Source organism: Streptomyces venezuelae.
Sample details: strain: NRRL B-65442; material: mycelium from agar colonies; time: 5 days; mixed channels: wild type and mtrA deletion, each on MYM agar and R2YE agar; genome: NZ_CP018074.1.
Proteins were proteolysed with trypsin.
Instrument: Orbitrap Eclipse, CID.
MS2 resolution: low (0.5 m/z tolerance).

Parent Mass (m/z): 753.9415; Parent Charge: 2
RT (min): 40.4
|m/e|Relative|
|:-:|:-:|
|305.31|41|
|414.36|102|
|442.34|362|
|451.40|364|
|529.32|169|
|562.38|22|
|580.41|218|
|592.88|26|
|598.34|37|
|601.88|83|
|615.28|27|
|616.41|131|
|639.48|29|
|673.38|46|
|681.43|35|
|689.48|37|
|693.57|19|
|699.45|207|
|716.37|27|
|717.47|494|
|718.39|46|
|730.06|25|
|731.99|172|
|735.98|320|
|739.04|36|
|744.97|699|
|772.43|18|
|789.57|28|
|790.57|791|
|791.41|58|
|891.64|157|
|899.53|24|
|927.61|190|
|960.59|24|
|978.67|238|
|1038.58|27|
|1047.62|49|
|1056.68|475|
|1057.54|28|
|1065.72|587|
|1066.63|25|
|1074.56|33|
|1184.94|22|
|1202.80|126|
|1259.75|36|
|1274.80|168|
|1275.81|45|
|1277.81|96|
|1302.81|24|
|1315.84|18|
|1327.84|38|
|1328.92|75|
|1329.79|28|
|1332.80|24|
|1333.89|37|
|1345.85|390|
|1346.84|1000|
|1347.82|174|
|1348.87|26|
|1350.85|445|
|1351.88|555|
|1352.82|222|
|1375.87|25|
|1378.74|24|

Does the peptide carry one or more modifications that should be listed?
Yes, it is modified: a TMTpro tag on the N-terminus and a TMTpro tag on K8.

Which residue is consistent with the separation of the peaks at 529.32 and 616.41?
It works out to 87.09, which fits serine (S) (residue mass 87.03).

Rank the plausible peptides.
- (+304.21)-HSSTPIEK(+304.21) (high, 99%)

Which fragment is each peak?
414.36 is a1; 442.34 is b1; 451.40 is y1; 529.32 is b2; 562.38 is y2-H2O; 580.41 is y2; 598.34 is b3-H2O; 616.41 is b3; 689.48 is a4; 693.57 is y3; 699.45 is b4-H2O; 717.47 is b4; 718.39 is b4 isotope; 744.97 is precursor-H2O++; 790.57 is y4; 791.41 is y4 isotope; 891.64 is y5; 927.61 is b6; 960.59 is y6-H2O; 978.67 is y6; 1038.58 is b7-H2O; 1047.62 is y7-H2O; 1056.68 is b7; 1057.54 is b7 isotope; 1065.72 is y7; 1066.63 is y7 isotope

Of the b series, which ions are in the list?
b1, b2, b3, b4, b6 and b7.

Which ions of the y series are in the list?
y1, y2, y3, y4, y5, y6 and y7.

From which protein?
ATP-dependent Clp protease proteolytic subunit (clpP, A0A5P2AVM7), residues 176 to 183.